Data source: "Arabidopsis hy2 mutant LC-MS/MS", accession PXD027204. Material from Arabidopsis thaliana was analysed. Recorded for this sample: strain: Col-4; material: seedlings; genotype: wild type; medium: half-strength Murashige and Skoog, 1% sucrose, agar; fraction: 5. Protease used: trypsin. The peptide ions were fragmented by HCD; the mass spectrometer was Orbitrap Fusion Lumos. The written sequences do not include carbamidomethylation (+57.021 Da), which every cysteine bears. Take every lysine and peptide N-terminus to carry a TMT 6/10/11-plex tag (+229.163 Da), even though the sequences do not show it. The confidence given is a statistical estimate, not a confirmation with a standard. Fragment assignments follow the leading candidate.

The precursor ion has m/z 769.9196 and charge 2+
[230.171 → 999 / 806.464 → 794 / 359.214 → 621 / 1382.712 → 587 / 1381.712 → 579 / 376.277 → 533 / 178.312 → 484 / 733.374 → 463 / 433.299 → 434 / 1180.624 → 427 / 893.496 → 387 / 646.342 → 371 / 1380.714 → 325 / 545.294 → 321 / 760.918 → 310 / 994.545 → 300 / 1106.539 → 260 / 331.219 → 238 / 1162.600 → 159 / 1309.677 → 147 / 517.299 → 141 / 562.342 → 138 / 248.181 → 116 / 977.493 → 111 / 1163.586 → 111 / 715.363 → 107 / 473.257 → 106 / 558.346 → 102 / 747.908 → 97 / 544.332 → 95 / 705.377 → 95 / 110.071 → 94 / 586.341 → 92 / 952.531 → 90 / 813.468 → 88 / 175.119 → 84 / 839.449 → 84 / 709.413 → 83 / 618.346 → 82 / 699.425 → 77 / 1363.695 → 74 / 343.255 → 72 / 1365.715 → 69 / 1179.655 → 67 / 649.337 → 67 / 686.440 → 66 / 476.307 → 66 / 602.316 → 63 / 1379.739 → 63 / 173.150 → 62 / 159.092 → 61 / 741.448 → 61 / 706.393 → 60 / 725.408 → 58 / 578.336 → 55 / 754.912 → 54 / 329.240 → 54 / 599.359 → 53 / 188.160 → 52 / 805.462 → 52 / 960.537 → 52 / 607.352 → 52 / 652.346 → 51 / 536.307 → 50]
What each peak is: 376.277 is y1 +K | 433.299 is y2 +G | 562.342 is y3 +E | 709.413 is y4 +F | 806.464 is y5 +P | 893.496 is y6 +S | 994.545 is y7 +T | 1180.624 is y8 +W | 359.214 is b1 +E | 545.294 is b2 +W | 646.342 is b3 +T | 733.374 is b4 +S | 977.493 is b6 +PF | 1106.539 is b7 +E | 544.332 is y3-H2O | 715.363 is b4-H2O | 331.219 is a1 | 517.299 is a2 | 618.346 is a3 | 705.377 is a4 | 760.918 is parent-H2O^2 | 159.092 is imm W | 230.171 is tag ion
Candidates, best first:
1. EWTSPFEGK, probability 99%
Precursor mass error: +4.2 ppm
Explained intensity: 61%
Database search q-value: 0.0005
Measured neutral mass: 1537.825 Da
Probably co-isolated: ENILNFSDK/2 at m/z 769.44, with 473.257 is b2 | 578.336 is y3 | 586.341 is b3 | 699.425 is b4 | 725.408 is y4 | 813.468 is b5 | 839.449 is y5 | 952.531 is y6 | 960.537 is b6 | 1162.600 is b8 | 1179.655 is y8